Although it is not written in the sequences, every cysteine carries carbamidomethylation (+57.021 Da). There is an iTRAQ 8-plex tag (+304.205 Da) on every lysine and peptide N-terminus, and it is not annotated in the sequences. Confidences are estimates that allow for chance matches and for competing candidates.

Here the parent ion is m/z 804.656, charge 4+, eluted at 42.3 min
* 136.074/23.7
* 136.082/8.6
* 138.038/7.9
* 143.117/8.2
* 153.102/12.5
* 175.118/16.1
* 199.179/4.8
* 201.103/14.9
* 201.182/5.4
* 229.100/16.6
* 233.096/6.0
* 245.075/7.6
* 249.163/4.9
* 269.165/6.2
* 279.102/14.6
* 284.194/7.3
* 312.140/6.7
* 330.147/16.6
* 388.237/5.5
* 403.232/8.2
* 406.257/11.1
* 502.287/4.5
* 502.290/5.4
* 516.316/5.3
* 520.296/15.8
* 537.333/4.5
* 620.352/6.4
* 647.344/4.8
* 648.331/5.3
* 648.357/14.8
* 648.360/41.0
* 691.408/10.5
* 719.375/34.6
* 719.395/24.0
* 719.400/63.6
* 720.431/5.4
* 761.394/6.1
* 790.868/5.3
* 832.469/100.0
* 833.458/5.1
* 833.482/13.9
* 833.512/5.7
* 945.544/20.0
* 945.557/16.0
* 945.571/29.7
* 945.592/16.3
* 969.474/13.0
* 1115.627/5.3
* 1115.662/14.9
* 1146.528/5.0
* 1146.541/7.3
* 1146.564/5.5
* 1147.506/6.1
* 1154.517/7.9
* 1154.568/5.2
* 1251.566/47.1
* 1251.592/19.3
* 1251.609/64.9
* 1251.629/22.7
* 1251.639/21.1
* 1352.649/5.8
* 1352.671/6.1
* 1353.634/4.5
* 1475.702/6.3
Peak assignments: 175.118 y1 +R, 403.232 y3 +VE, 516.316 y4 +I, 790.868 y13++, 406.257 b1 +T, 520.296 b2 +N, 648.360 b3 +Q, 719.400 b4 +A, 832.469 b5 +L, 945.571 b6 +I, 1115.662 b8 +IG, 502.290 b2-H2O, 284.194 int. IIG, 136.074 imm. Y
Hits:
- TNQALIIGIYDELM[Oxidation]TPGQCNM[Oxidation]IVER (prob. 0.45)
- TNQALIIGIYDELM[Oxidation]TP[Oxidation]GQCNMIVER (prob. 0.45)
Precursor neutral mass: 3214.595 Da

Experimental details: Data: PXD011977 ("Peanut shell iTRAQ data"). In terms of species, the sample is from Arachis hypogaea. Recorded for this sample: run type: fraction series; material: shell; extract: high-pH reversed-phase peptide fraction; itraq channels: mixed treatment conditions. The proteins were cleaved with trypsin. Instrument | TripleTOF 5600.